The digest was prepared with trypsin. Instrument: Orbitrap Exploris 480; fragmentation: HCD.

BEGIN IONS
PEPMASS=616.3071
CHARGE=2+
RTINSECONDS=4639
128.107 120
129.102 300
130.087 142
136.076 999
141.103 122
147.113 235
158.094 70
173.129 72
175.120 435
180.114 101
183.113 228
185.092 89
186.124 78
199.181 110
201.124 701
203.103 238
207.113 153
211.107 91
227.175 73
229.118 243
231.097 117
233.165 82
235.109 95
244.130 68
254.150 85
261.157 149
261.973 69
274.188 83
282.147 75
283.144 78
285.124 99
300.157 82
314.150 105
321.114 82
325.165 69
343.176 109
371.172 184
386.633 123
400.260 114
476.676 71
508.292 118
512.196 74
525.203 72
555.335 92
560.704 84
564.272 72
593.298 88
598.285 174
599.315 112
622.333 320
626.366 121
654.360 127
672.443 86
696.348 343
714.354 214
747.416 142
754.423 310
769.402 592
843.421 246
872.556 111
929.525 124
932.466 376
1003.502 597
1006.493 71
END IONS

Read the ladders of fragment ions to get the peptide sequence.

The neutral mass is 1230.600 Da for the 2+ precursor at m/z 616.3071.

y fragments, read from the C-terminus, starting with one water and one proton (19.018):
y1 175.120: +156.102 = R
y2 274.188: +99.068 = V
y4 508.292: +234.104 = maybe A + Y, or F + S, or H + P; order not shown
y5 622.333: +114.041 = N
y6 769.402: +147.069 = F
y7 932.466: +163.064 = Y
y8 1003.502: +71.036 = A
Between the last y ion and the whole peptide (MH+): 228.10 = maybe D + L/I, or E + V, or M + P, or N + N; order not shown

Reading the b ions from the N-terminus, with a proton (1.007) as the start:
b2 229.118: +228.111 = maybe D + L/I, or E + V, or M + P; order not shown
b3 300.157: +71.039 = A

These singly charged ions give only part of the sequence: <228.111>AYFN<234.104>VR.

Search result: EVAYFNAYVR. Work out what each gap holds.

EV weighs 228.111, for the gap of 228.111.
AY weighs 234.100, for the gap of 234.104.
Total: 1230.603 Da calculated, 1230.600 Da from the precursor.

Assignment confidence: 0.99
Identified fragments: Y immonium (136.076), y1-NH3 (158.094), y1 (175.120), a2 (201.124), internal-AY-CO (207.113), b2-H2O (211.107), b2 (229.118), internal-AY (235.109), y2 (274.188), b3-H2O (282.147), b3 (300.157), y4 (508.292), y5 (622.333), y6 (769.402), y7 (932.466), y8 (1003.502)